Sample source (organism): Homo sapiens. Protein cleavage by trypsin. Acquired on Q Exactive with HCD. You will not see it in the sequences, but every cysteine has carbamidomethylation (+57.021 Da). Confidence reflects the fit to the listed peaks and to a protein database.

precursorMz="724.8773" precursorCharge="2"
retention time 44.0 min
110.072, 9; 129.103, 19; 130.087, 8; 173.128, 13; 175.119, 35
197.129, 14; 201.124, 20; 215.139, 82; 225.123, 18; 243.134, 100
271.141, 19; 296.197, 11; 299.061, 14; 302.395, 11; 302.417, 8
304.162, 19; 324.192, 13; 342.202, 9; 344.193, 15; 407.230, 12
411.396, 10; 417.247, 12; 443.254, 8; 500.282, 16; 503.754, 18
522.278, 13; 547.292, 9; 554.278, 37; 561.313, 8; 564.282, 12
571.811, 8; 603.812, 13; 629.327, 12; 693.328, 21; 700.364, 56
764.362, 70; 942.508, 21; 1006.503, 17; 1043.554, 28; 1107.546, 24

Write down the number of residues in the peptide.
11 amino acid residues.

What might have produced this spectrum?
ELVTK(+114.04)AEM(+15.99)LER
Estimated confidence: 0.99

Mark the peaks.
173.13 int VT-CO; 175.12 y1; 201.12 int VT; 215.14 a2; 225.12 b2-H2O; 243.13 b2; 304.16 y2; 324.19 b3-H2O; 342.20 b3; 344.19 int TK(+114.04); 417.25 y3; 443.25 b4; 500.28 y4-CH4SO; 503.75 y7++; 522.28 y8-CH4SO++; 554.28 y8++; 564.28 y4; 571.81 y9-CH4SO++; 603.81 y9++; 629.33 y5-CH4SO; 693.33 y5; 700.36 y6-CH4SO; 764.36 y6; 942.51 y7-CH4SO; 1006.50 y7; 1043.55 y8-CH4SO; 1107.55 y8

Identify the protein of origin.
Melanoma-associated antigen 4 (MAGEA4, P43358), residues 129 to 139.